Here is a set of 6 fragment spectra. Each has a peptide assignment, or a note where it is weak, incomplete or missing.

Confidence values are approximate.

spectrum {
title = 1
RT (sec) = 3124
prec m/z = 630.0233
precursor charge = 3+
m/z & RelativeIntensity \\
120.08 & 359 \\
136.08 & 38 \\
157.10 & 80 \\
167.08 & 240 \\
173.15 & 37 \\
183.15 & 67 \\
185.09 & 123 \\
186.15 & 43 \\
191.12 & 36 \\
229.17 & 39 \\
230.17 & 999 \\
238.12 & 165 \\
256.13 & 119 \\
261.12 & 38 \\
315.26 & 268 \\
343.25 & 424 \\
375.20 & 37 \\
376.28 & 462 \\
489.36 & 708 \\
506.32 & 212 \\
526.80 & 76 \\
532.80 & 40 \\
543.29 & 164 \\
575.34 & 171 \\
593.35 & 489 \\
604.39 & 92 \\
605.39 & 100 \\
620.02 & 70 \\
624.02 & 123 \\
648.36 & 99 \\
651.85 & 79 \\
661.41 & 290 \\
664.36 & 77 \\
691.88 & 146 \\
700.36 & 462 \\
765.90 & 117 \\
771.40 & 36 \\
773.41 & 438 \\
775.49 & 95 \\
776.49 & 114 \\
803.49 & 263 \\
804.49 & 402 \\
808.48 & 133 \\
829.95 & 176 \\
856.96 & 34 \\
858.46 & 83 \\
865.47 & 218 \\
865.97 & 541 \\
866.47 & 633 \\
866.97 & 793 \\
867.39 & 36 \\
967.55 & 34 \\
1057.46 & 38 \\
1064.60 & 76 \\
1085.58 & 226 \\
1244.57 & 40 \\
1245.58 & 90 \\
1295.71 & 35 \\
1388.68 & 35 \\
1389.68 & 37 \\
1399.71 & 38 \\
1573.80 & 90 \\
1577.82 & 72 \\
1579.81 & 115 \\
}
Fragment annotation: none
Putative IDs: unidentified
Neutral mass: 1887.048 Da

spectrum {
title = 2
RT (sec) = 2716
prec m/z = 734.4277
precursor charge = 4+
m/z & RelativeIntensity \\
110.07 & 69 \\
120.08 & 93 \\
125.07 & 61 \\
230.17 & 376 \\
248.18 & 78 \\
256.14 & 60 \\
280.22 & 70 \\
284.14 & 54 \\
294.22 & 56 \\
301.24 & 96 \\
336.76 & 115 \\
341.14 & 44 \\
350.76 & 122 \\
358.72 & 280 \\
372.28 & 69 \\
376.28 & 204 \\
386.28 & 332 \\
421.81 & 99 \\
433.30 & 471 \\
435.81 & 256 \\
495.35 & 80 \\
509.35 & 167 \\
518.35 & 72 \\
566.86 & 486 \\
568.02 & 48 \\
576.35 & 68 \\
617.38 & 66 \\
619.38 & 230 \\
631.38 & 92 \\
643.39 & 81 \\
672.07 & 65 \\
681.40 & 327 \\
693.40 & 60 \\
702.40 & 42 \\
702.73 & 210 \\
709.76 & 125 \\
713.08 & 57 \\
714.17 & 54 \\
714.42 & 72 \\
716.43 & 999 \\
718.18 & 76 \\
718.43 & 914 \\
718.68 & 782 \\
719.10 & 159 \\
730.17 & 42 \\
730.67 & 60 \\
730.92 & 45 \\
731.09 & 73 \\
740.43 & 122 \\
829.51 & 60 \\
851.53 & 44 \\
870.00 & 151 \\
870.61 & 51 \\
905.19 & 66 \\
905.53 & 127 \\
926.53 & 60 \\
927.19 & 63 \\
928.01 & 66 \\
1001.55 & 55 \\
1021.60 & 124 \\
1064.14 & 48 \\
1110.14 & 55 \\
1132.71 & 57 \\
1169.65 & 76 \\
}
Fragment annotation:
376.28 → y1
433.30 → y2
619.38 → y3
716.43 → y4
358.72 → y4++
829.51 → y5
1169.65 → y8
294.22 → b1++
350.76 → b2++
386.28 → b3++
870.61 → b4
435.81 → b4++
509.35 → b5++
1132.71 → b6
566.86 → b6++
631.38 → b7++
702.73 → b12+++
1110.14 → b13++
740.43 → b13+++
926.53 → y6-NH3
718.43 → prec-CH4SO++++
730.17 → prec-NH3++++
256.14 → int. PW-CO
284.14 → int. PW
341.14 → int. PEN
120.08 → Imm-F
230.17 → intact tag
718.68 → prec-CH4SO++++ isotope
Putative IDs: {"(tmt)-K(tmt)IAVFN(deam)EM(ox)K(tmt)PENIPWGK(tmt)": "99%"}
Formula: C125[13C]16H224N26[15N]4O34S | Share of listed intensity explained: 69% | Neutral mass: 2933.682 Da | Order not fixed by the main ion series: M8-K9, P10-N12

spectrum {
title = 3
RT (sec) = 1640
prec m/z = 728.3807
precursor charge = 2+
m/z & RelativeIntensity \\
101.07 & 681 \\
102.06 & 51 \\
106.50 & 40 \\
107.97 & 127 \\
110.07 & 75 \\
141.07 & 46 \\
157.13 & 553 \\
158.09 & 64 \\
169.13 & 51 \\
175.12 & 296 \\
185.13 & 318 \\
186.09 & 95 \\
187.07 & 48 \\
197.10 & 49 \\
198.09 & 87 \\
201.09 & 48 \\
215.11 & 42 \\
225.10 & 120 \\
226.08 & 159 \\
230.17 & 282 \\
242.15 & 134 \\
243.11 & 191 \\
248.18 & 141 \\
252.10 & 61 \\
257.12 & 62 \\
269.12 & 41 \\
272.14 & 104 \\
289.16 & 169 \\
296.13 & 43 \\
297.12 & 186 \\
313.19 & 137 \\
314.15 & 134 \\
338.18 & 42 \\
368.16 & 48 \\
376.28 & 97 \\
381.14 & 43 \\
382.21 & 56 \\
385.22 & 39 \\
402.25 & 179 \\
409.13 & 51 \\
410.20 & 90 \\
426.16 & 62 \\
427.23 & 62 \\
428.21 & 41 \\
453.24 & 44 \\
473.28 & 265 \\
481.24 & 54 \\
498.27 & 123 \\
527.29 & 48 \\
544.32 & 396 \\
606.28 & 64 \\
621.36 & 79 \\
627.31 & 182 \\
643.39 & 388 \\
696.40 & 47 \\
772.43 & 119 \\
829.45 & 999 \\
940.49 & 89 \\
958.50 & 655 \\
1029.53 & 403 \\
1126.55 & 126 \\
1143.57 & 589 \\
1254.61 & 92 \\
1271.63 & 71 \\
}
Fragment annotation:
175.12 → y1
289.16 → y2
402.25 → y3
473.28 → y4
544.32 → y5
643.39 → y6
772.43 → y7
829.45 → y8
958.50 → y9
1029.53 → y10
1143.57 → y11
1271.63 → y12
185.13 → b2
313.19 → b3
427.23 → b4
498.27 → b5
627.31 → b6
158.09 → y1-NH3
272.14 → y2-NH3
385.22 → y3-NH3
527.29 → y5-NH3
940.49 → y9-H2O
1126.55 → y11-NH3
1254.61 → y12-NH3
410.20 → b4-NH3
481.24 → b5-NH3
157.13 → a2
186.09 → int. NA
187.07 → int. EG
201.09 → int. AE
215.11 → int. QN-CO
242.15 → int. LQ
243.11 → int. QN
314.15 → int. QNA
101.07 → Imm-Q
102.06 → Imm-E
Putative IDs: {"ALQNAEGEVAALNR": "99%"}
Formula: C60H102N20O22 | Share of listed intensity explained: 78% | Neutral mass: 1454.747 Da | Order not fixed by the main ion series: A1-L2

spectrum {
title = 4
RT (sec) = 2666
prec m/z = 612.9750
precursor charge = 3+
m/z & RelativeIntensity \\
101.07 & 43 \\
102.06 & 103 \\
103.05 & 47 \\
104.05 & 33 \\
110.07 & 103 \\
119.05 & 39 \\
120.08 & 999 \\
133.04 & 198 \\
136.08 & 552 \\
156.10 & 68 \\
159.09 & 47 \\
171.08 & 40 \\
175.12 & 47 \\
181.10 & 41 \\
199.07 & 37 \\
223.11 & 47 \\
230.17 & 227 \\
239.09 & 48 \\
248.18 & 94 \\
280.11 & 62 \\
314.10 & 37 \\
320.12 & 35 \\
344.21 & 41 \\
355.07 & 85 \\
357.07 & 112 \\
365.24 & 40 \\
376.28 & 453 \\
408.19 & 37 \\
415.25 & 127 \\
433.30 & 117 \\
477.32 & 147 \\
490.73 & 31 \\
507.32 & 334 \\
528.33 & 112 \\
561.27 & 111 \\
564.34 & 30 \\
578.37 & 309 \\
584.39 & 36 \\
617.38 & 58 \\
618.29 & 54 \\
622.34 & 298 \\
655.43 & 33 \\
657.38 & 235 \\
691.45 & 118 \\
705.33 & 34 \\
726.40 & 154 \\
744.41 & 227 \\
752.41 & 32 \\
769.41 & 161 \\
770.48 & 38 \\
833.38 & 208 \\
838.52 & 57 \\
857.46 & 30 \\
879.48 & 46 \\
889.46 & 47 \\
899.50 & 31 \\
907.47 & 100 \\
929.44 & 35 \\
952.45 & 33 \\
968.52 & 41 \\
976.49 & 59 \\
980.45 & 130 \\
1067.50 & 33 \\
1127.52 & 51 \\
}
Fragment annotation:
376.28 → y1
507.32 → y2
622.34 → y3
769.41 → y4
929.44 → y5
344.21 → b1
415.25 → b2
528.33 → b3
657.38 → b4
744.41 → b5
907.47 → b6
1067.50 → b7
726.40 → b5-H2O
889.46 → b6-H2O
879.48 → a6
102.06 → Imm-E
104.05 → Imm-M
120.08 → Imm-F
133.04 → Imm-C(cam)
136.08 → Imm-Y
230.17 → intact tag
Putative IDs: {"(tmt)-NALESYC(cam)FN(deam)MK(tmt) selected as M+1": "90%"}
Formula: C75[13C]8H128N16[15N]2O24S2 | Share of listed intensity explained: 61% | Neutral mass: 1835.903 Da (M+1 peak) | Order not fixed by the main ion series: none

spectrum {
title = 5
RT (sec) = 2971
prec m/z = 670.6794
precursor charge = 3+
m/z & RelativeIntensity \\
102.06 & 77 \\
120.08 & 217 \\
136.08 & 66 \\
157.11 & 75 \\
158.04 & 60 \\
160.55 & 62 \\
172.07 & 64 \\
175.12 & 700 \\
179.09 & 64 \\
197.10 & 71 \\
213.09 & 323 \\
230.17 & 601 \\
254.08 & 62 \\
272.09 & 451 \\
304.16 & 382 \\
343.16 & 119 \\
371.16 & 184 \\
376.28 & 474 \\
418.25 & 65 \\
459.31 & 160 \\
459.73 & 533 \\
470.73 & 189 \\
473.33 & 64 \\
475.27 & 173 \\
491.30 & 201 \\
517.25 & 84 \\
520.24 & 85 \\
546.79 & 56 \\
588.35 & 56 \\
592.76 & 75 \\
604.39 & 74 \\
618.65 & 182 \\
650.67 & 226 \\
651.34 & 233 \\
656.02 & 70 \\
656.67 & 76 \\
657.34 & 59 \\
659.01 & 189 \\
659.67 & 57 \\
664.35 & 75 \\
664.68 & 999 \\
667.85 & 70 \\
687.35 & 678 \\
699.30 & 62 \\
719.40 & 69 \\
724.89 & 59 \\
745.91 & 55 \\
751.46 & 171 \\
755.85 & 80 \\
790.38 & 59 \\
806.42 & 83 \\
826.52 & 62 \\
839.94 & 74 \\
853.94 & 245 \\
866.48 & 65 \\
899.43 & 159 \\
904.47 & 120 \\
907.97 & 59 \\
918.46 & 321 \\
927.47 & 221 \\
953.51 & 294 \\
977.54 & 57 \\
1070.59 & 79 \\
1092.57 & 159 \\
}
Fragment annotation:
175.12 → y1
304.16 → y2
520.24 → y4
918.46 → y7
459.73 → y7++
517.25 → y8++
592.76 → y9++
826.52 → b5
1092.57 → b7
745.91 → b10++
853.94 → b12++
157.11 → y1-H2O
664.68 → prec-H2O+++
102.06 → Imm-E
230.17 → intact tag
Putative IDs: {"(tmt)-IQLLEEDLERSEER and a sodium ion in place of a proton (+21.982 Da), position not fixed by the fragments": "40%"}
Neutral mass: 2009.016 Da

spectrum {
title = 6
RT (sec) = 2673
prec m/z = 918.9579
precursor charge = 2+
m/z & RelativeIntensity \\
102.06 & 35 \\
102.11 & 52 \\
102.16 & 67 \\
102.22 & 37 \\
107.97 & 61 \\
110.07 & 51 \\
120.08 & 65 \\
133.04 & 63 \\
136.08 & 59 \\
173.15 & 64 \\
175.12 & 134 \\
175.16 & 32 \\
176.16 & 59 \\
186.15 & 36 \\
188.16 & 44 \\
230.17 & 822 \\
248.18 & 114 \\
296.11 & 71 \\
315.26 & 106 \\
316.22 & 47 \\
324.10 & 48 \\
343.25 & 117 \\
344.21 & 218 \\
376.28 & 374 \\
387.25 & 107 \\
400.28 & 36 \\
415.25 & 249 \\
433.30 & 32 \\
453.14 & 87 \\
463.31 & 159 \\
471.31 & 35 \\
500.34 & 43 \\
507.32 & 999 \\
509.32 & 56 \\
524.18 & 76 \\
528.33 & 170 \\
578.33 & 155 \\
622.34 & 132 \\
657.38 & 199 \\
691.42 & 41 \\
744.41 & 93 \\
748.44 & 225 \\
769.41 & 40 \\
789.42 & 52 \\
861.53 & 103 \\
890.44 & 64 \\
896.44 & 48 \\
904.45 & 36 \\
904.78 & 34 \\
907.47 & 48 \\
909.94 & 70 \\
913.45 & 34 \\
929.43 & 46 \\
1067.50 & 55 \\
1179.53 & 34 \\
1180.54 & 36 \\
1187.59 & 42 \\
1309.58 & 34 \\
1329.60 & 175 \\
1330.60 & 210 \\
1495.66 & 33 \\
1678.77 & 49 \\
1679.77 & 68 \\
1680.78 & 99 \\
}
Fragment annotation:
376.28 → y1
507.32 → y2
622.34 → y3
769.41 → y4
1179.53 → y7
344.21 → b1
415.25 → b2
528.33 → b3
657.38 → b4
744.41 → b5
907.47 → b6
1067.50 → b7
1329.60 → b9
890.44 → b6-NH3
316.22 → a1
387.25 → a2
500.34 → a3
909.94 → prec-NH3++
296.11 → int. YC(cam)-CO
324.10 → int. YC(cam)
102.06 → Imm-E
120.08 → Imm-F
133.04 → Imm-C(cam)
136.08 → Imm-Y
230.17 → intact tag
1180.54 → y7 isotope
1330.60 → b9 isotope
Putative IDs: {"(tmt)-NALESYC(cam)FN(deam)MK(tmt) selected as M+1": "90%"}
Formula: C75[13C]8H128N16[15N]2O24S2 | Share of listed intensity explained: 64% | Neutral mass: 1835.901 Da (M+1 peak) | Order not fixed by the main ion series: none

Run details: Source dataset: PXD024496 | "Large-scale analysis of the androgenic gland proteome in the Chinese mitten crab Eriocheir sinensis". Organism: Eriocheir sinensis. Proteome profiling of the androgenic gland of the Chinese mitten crab, part of a genome project that combined multiple omics to study sexual development. Androgenic gland samples from three crabs were analysed with no experimental groups. Androgenic glands ground in liquid nitrogen, sonicated in lysis buffer, proteins digested; peptides likely fractionated and analysed by LC-MS/MS on a Q Exactive HF. enzyme=trypsin. Fragmentation was carried out by HCD, with Q Exactive HF as the instrument.